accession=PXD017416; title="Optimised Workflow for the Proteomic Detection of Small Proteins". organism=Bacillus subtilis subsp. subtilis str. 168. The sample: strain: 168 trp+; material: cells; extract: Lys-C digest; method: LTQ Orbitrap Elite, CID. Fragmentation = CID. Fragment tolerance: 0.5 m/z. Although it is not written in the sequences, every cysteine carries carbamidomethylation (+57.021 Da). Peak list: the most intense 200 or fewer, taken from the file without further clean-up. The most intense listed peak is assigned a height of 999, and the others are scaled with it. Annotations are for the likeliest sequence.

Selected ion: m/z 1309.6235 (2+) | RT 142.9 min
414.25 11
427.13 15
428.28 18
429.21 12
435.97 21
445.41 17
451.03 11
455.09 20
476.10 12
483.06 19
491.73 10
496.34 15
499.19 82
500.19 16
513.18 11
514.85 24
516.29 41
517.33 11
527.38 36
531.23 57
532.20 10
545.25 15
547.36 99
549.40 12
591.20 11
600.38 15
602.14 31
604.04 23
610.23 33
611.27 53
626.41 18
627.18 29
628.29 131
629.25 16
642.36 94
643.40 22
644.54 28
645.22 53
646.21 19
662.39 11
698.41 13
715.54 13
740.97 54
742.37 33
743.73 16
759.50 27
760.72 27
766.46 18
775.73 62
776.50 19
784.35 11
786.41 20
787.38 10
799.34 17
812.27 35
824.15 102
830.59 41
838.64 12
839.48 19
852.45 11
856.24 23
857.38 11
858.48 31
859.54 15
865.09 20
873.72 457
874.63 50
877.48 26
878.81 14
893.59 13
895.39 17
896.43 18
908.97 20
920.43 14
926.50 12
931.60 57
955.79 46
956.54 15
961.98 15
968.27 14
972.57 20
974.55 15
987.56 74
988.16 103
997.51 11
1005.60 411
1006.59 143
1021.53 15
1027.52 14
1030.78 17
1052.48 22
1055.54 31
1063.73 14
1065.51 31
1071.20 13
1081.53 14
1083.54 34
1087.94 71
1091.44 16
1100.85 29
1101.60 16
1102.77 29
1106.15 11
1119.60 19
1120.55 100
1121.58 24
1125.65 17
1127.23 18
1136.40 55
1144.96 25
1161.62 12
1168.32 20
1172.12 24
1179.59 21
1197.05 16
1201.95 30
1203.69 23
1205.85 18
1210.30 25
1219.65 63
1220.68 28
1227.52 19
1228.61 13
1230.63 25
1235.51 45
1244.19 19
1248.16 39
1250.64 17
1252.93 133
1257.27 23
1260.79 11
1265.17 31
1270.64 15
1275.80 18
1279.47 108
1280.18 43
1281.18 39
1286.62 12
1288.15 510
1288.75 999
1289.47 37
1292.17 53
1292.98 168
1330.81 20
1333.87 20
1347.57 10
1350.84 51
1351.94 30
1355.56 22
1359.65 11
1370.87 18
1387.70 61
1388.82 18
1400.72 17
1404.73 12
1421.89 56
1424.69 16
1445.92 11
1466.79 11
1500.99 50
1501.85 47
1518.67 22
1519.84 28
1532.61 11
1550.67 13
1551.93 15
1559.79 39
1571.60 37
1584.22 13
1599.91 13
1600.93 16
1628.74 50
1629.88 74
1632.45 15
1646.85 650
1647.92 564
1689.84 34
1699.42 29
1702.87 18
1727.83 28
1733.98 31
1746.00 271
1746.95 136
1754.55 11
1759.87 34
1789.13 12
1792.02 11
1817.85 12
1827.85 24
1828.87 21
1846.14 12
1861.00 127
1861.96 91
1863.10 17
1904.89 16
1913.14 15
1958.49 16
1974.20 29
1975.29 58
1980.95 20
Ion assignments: 1646.85 = y14+ | 1647.92 = y14+ M+1 | 873.72 = y15++ | 1005.60 = y8+ | 1746.00 = y15+ | 1006.59 = y8+ M+1 | 1746.95 = y15+ M+1 | 1252.93 = y22++ | 628.29 = b6-NH3+ | 1861.00 = y16+ | 824.15 = y14++ | 1120.55 = y9+ | 547.36 = y4+ | 1861.96 = y16+ M+1 | 499.19 = b5-NH3+ | 1629.88 = y14-NH3+ | 1219.65 = y10+ | 1421.89 = y12+ | 645.22 = b6+ | 1350.84 = y11+ | 516.29 = b5+ | 1351.94 = y11+ M+1 | 627.18 = b6-H2O+ | 1727.83 = y15-H2O+ | 1220.68 = y10+ M+1 | 1121.58 = y9+ M+1 | 1052.48 = b10-NH3+ | 1179.59 = b11-H2O+ | 646.21 = b6+ M+1 | 629.25 = b6-NH3+ M+1 | 500.19 = b5-NH3+ M+1 | 517.33 = b5+ M+1
Best candidate: [+43.0058]-ASENAEIDVPQAMVDTELDRMLK [70%]